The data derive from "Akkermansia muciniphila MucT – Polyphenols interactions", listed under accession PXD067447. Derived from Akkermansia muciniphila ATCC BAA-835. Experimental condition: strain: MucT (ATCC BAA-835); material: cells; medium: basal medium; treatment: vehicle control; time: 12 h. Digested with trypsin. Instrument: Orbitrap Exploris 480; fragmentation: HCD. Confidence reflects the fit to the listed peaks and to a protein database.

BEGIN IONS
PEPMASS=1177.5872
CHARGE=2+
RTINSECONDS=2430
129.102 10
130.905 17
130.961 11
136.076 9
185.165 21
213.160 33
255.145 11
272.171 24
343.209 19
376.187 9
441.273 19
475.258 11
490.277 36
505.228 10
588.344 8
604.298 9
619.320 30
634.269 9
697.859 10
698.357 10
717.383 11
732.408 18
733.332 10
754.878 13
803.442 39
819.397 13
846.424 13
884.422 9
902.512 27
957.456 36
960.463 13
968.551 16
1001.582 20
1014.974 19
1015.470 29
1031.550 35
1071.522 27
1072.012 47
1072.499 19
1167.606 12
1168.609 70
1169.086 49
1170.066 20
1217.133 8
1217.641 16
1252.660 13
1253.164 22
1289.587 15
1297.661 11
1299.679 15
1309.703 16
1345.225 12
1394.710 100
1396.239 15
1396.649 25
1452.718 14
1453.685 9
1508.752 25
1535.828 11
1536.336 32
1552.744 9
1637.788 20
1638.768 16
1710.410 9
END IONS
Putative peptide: LVIDFEENPEHEVALEFAPR
Confidence in the match: 99%
Modifications: none | Molecular formula: C107H160N26O34 | Theoretical neutral mass: 2353.1590 Da | Cleavages seen: 17 of 19 | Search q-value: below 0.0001 | Protein's organism: Akkermansia muciniphila | Precursor neutral mass: 2353.160 Da | Order not shown by the fragments: L1-V2, P19-R20
Peak annotations:
a2	185.165
b2	213.160
y2-NH3	255.145
y2	272.171
y3	343.209
IDF internal	376.187
b4	441.273
VIDF internal	475.258
y4	490.277
IDFE internal	505.228
b5	588.344
y5	619.320
y12 2+	697.859
y12 2+ isotope	698.357
b6	717.383
y6	732.408
y13 2+	754.878
y7	803.442
y14 2+	819.397
b7	846.424
y8	902.512
y16 2+	957.456
b8	960.463
y17 2+	1014.974
y17 2+ isotope	1015.470
y9	1031.550
y18 2+	1071.522
y10	1168.609
p-NH3 2+	1169.086
y11	1297.661
y12	1394.710
y13	1508.752
y14	1637.788